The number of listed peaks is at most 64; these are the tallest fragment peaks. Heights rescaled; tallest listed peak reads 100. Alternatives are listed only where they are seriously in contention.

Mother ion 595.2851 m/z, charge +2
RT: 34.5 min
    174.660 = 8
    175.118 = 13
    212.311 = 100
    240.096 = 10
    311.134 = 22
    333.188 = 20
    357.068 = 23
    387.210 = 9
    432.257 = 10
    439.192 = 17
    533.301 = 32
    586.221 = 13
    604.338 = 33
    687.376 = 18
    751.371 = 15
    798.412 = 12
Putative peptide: (-17.03)-QAQQM(+15.99)ATVSAR
Est. probability: 0.99
Error: -0.1 ppm | Explained intensity: 54% | Bond coverage: 7 of 10 | Protein match: Intraflagellar transport protein 81 (IFT81, Q68RJ5) | Position in protein: 346-356 | Stretches of unproven order: Q1-Q3, S9-A10
Peak annotations:
    174.660 = 8 <none>
    175.118 = 13 <y1>
    212.311 = 100 <none>
    240.096 = 10 <none>
    311.134 = 22 <b3>
    333.188 = 20 <y3>
    357.068 = 23 <none>
    387.210 = 9 <none>
    432.257 = 10 <y4>
    439.192 = 17 <b4>
    533.301 = 32 <y5>
    586.221 = 13 <b5>
    604.338 = 33 <y6>
    687.376 = 18 <y7-CH4SO>
    751.371 = 15 <y7>
    798.412 = 12 <none>

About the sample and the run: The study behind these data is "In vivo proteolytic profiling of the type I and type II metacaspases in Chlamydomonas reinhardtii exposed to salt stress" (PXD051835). Taxonomy: Chlamydomonas reinhardtii. Digestion protease: trypsin. The instrument in this experiment was Q Exactive HF.